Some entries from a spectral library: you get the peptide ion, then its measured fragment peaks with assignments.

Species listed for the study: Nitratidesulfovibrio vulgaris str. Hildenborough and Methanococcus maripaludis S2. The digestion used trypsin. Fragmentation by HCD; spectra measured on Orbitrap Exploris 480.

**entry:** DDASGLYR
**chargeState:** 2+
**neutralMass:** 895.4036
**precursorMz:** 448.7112
m/z	rel. int.	Annotation
102.0552	77
104.0534	741
110.0718	229
120.0811	86
129.1028	624
130.0869	260
136.0762	260	imm(Y)
143.1176	63
147.1134	716
158.0928	92	y1-NH3
159.0762	170
159.0919	219
159.1123	117
175.1199	380	y1
176.1212	62	y1 13C
185.0567	391
187.1440	64
197.1289	121
203.0672	405	a2
207.0808	808
215.1400	545
225.1248	126
231.0624	642	b2
240.0963	60
243.1350	522
244.1649	66
245.1302	90
246.1240	72
246.1811	67
274.1225	132
302.0994	139	b3
321.1577	87	y2-NH3
333.1999	72
338.1830	133	y2
356.1663	105
369.2301	91
388.7122	58
396.1813	61
412.2000	182
413.1984	92
416.9650	88
430.2141	216
431.2103	218
439.7470	272
440.2391	73
444.7225	115
444.9678	118
451.2618	74
487.9094	59
495.7620	247
508.2905	724	y4
510.2901	80
539.3307	119
577.3165	82	y5-H2O
595.3221	999	y5
608.3058	63
638.3918	80
639.3668	104
648.3437	85	y6-H2O
666.3596	723	y6
693.3981	60
709.4070	66
739.3947	63
836.4573	72
//
Confidence: very high

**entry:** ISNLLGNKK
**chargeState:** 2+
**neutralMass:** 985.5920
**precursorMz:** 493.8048
m/z	rel. int.	Annotation
102.0551	36
105.0661	296
110.0712	31
129.1026	117	y1-H2O
136.0763	46
148.0603	24
159.1127	24
173.1289	50	a2
175.1193	69
181.0612	139
187.1073	38
187.1442	36
188.1037	45
198.0876	30
199.0716	93
201.1237	57	b2
216.0985	526
219.0785	24
241.0813	26
266.1597	32
284.1714	50
297.1547	26	b3-H2O
308.1247	26
315.1675	58	b3
328.1160	116
345.1417	304
346.1846	24
354.2151	72
371.2407	151	y3-H2O
393.7483	49	y7²⁺
398.2130	38
413.2021	28
415.1682	27
428.2556	55	b4
437.2623	103	y8²⁺
437.7571	26
441.2537	51
446.2725	97	y4
472.2873	67
476.2269	28
485.2834	31
511.3047	46
529.3107	757
544.2541	33
559.3580	137	y5
561.2776	114
572.2616	30
573.2543	39
590.2787	193
642.3952	531
672.4409	77	y6
674.3624	75
703.3620	55
753.4246	115
754.4158	33
771.4380	999
775.4114	69
786.4941	122	y7
787.4781	26
804.4091	26
856.4838	36	y8-NH3
864.4506	27
873.5184	218	y8
882.4695	114
//
Confidence: very high

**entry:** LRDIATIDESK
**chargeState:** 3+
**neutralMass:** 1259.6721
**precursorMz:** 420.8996
m/z	rel. int.	Annotation
102.0551	58	imm(E)
129.1024	455	y1-H2O
130.0501	31
130.0867	30	y1-NH3
147.1134	63	y1
148.0607	162
187.1446	71
199.1080	513
201.1236	39
211.1444	29
217.1378	83
226.1555	583
227.1030	999
234.1454	162	y2
235.6583	105
245.0780	34
257.1959	50
259.1308	37
271.1762	43
276.1559	364
307.6974	28
338.2130	36
338.7084	32
339.2407	116
340.1878	267
345.1767	70	y3-H2O
347.2191	314
354.2502	227
356.2239	124
363.1831	37
369.2380	172
385.2198	177	b3
402.7335	74
404.2514	119
411.7400	93
412.2336	85
414.8950	111	prec-H2O³⁺
440.7480	45	b8-H2O²⁺
467.3345	133
470.3092	75	a4
478.2147	359	y4
483.2941	40
498.3049	232	b4
501.3037	914
528.3513	150
541.3472	70	a5
565.3385	46
569.3421	274	b5
578.3671	45
591.2985	160	y5
596.3781	131
614.3882	749
626.3665	47
632.3786	69
641.4382	51
652.3807	105	b6-H2O
670.3901	129	b6
692.3475	152	y6
693.4247	52
711.4396	28
725.4203	137
742.4863	34
743.4304	482
880.4888	28	b8-H2O
//
Confidence: very high

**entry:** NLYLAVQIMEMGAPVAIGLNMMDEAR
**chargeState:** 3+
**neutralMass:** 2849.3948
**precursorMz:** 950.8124
m/z	rel. int.	Annotation
104.0534	94	imm(M)
129.1027	46
136.0762	170	imm(Y)
169.1342	220	int. PV-CO
175.1199	79	y1
197.1293	208	int. PV
200.1404	233	a2
228.1352	209	b2
242.1519	52	int. QI
246.1577	92	y2
268.1669	341	int. APV
299.1722	54	int. AVQ
326.1712	55
329.1844	77
353.2589	64
375.2008	125	y3
381.2525	57	int. PVAI
391.2000	373	b3
412.2609	54	int. LAVQ
428.2536	136
438.2742	44	int. PVAIG
490.2273	115	y4
502.2346	54	int. QIME
504.2873	117	b4
509.3120	44
527.3256	74
544.3252	115
558.2979	79	b5-NH3
575.3252	230	b5
621.2683	140	y5
631.3605	97
657.3688	58	b6-NH3
674.3901	210	b6
682.3458	47
708.8567	201	y13²⁺
744.4480	102
752.3076	133	y6
761.3406	50
785.4243	50	b7-NH3
802.4490	121	b7
830.3821	58
857.5253	124
858.5395	62
860.4057	76
866.3541	362	y7
898.5117	47	b8-NH3
915.5372	223	b8
929.4417	67
931.4477	68
956.6044	82
979.4404	224	y8
1019.4314	44	y9-NH3
1036.4603	999	y9
1046.5662	60	b9
1149.5465	369	y10
1175.6191	123	b10
1220.5825	337	y11
1222.5645	63
1319.6515	70	y12
1363.6764	58	b12
1394.8494	175
1416.7075	568	y13
1434.7241	78	b13
1544.7633	86	y15
//
Confidence: very high